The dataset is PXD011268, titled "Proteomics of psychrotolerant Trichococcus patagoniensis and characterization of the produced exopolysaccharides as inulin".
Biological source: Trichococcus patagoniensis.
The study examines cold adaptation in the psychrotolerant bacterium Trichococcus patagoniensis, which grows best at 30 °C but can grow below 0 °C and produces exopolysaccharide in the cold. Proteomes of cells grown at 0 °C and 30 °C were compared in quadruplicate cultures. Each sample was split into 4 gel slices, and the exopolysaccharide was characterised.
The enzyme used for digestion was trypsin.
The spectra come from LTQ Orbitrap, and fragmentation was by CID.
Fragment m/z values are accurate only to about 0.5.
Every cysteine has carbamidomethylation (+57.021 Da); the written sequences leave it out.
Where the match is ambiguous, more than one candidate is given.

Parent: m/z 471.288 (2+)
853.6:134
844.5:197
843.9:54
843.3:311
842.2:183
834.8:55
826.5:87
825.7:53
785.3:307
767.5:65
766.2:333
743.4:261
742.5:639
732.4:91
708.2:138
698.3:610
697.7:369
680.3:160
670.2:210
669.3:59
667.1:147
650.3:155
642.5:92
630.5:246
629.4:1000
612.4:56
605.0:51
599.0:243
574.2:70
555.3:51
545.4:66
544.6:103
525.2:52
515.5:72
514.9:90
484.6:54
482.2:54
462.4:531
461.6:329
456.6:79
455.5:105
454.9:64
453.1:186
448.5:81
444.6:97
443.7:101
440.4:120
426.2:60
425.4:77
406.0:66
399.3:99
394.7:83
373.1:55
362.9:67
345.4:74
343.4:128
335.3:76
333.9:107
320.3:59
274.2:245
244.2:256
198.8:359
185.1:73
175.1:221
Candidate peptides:
#1 VGDTLLVPK, 95%
Formula: C43H76N10O13
Monoisotopic mass: 940.5593 Da
Cleavages seen: 6 of 8
From protein: Cd2+/Zn2+-exporting ATPase (C8U37_105125, A0A2T5IN32)
Protein positions: 141-149
Protein's organism: Trichococcus patagoniensis
Measured neutral mass: 940.561 Da
Peak labels:
853.6:134 ?
844.5:197 ?
843.9:54 ?
843.3:311 ?
842.2:183 y8
834.8:55 ?
826.5:87 ?
825.7:53 ?
785.3:307 y7
767.5:65 ?
766.2:333 ?
743.4:261 ?
742.5:639 ?
732.4:91 ?
708.2:138 ?
698.3:610 b7
697.7:369 ?
680.3:160 b7-H2O
670.2:210 y6
669.3:59 ?
667.1:147 ?
650.3:155 ?
642.5:92 ?
630.5:246 ?
629.4:1000 ?
612.4:56 ?
605.0:51 ?
599.0:243 b6
574.2:70 ?
555.3:51 ?
545.4:66 ?
544.6:103 ?
525.2:52 ?
515.5:72 ?
514.9:90 ?
484.6:54 ?
482.2:54 ?
462.4:531 precursor-H2O(2+)
461.6:329 ?
456.6:79 ?
455.5:105 ?
454.9:64 ?
453.1:186 ?
448.5:81 ?
444.6:97 ?
443.7:101 ?
440.4:120 ?
426.2:60 ?
425.4:77 ?
406.0:66 ?
399.3:99 ?
394.7:83 ?
373.1:55 b4
362.9:67 ?
345.4:74 ?
343.4:128 ?
335.3:76 ?
333.9:107 ?
320.3:59 ?
274.2:245 ?
244.2:256 ?
198.8:359 ?
185.1:73 ?
175.1:221 ?